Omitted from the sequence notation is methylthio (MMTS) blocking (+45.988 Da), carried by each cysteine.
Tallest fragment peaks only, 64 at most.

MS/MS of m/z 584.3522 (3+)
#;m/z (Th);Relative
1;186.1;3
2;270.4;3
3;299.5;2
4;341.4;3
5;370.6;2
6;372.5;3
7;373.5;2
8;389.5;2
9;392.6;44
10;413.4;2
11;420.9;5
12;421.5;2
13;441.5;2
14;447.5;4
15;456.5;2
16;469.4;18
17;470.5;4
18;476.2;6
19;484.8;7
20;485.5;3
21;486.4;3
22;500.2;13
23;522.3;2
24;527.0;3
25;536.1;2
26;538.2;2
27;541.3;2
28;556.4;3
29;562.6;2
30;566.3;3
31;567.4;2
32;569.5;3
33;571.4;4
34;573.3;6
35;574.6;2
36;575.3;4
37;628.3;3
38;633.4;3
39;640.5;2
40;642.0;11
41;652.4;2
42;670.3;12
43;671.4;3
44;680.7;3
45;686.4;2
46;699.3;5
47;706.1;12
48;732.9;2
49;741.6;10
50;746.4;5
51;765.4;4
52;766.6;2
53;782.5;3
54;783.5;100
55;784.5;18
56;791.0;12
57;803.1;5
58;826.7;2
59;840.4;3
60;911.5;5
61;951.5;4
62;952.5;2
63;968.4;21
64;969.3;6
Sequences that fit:
  VAVAGASGGIGQPLSLLLK - very strong, 99%
Formula: C79H139N21O23; Cleavages seen: 12 of 18; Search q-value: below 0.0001; Measured neutral mass: 1750.035 Da; Order taken from the database: V1-A2, G5-A6, S7-G9, S15-L17
Ion assignments: 573.3 y5; 686.4 y6; 783.5 y7; 911.5 y8; 541.3 y10 2+; 642.0 y13 2+; 706.1 y15 2+; 741.6 y16 2+; 791.0 y17 2+; 670.3 b9; 392.6 b10 2+; 840.4 b11; 420.9 b11 2+; 746.4 b17 2+; 803.1 b18 2+; 469.4 b6 or y4-NH3; 968.4 b12 or y9; 671.4 b9 iso1; 784.5 y7 iso1

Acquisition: Taxonomy: Bemisia tabaci. Recorded for this sample: material: whole adult insects; medium: cotton seedlings. The protein sample was treated with trypsin for digestion. The instrument was LTQ Orbitrap Velos. MS2 resolution: low (0.5 m/z tolerance).